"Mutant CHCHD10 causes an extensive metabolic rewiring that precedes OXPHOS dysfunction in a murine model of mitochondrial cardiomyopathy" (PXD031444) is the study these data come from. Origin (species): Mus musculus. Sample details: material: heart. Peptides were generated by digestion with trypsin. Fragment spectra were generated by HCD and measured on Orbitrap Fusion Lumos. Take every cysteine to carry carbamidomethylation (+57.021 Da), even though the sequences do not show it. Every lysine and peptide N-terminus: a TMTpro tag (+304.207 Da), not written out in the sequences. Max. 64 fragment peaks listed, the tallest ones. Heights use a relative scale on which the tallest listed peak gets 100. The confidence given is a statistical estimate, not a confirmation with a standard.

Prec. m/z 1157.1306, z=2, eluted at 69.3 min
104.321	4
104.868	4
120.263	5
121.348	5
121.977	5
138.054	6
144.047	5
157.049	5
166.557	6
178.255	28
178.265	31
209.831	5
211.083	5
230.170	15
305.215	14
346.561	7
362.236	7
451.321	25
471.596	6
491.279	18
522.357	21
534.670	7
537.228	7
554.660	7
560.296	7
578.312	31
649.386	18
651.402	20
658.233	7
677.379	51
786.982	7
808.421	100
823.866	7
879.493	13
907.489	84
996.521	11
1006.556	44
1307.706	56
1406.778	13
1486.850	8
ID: GESVMVVPTLSEEEAK (0.99)
Elemental formula: C88[13C]14H171N19[15N]4O34S
Calculated monoisotopic mass: 2312.2431 Da
Mass error: +1.6 ppm
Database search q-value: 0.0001
Species: Mus musculus
Order taken from the database: P8-L10, S11-E13
Identified fragments:
104.321	4 [n/a]
104.868	4 [n/a]
120.263	5 [n/a]
121.348	5 [n/a]
121.977	5 [n/a]
138.054	6 [n/a]
144.047	5 [n/a]
157.049	5 [n/a]
166.557	6 [n/a]
178.255	28 [n/a]
178.265	31 [n/a]
209.831	5 [n/a]
211.083	5 [n/a]
230.170	15 [n/a]
305.215	14 [tag ion]
346.561	7 [n/a]
362.236	7 [b1]
451.321	25 [y1]
471.596	6 [n/a]
491.279	18 [b2]
522.357	21 [y2]
534.670	7 [n/a]
537.228	7 [n/a]
554.660	7 [n/a]
560.296	7 [b3-H2O]
578.312	31 [b3]
649.386	18 [a4]
651.402	20 [y3]
658.233	7 [n/a]
677.379	51 [b4]
786.982	7 [n/a]
808.421	100 [b5]
823.866	7 [n/a]
879.493	13 [a6]
907.489	84 [b6]
996.521	11 [y6]
1006.556	44 [b7]
1307.706	56 [y9]
1406.778	13 [y10]
1486.850	8 [n/a]